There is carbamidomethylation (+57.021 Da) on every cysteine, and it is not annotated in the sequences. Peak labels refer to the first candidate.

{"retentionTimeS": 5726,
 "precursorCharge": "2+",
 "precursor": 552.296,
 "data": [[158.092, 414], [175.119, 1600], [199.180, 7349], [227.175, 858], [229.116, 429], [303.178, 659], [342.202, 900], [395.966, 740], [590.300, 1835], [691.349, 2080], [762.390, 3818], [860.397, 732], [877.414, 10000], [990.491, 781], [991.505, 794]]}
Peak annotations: 175.119 -> y1 +R, 303.178 -> y2 +Q, 590.300 -> y4 +TW, 691.349 -> y5 +T, 762.390 -> y6 +A, 877.414 -> y7 +D, 990.491 -> y8 +L, 227.175 -> b2 +LL, 342.202 -> b3 +D, 158.092 -> y1-NH3, 199.180 -> a2, 229.116 -> int. LD
First choice: LLDATTWQR
Est. probability: 99%
Other possibilities: none in contention
Mods: none; Elemental formula: C49H78N14O15; Calculated monoisotopic mass: 1102.5771 Da; Share of listed intensity explained: 93%; Bond coverage: 7 of 8; From protein: site-specific DNA-methyltransferase (adenine-specific) (PA2735, Q9I0A7); Species: Pseudomonas aeruginosa; Stretches of unproven order: T6-W7

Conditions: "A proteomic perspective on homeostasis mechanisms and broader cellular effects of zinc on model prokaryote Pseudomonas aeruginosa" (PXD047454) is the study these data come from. The sample material stems from Pseudomonas aeruginosa PAO1. Conditions of this sample: material: cells; medium: M9 minimal medium; time: 16 h (mid-log phase). Digestion of the proteins employed trypsin. Measured on Q Exactive.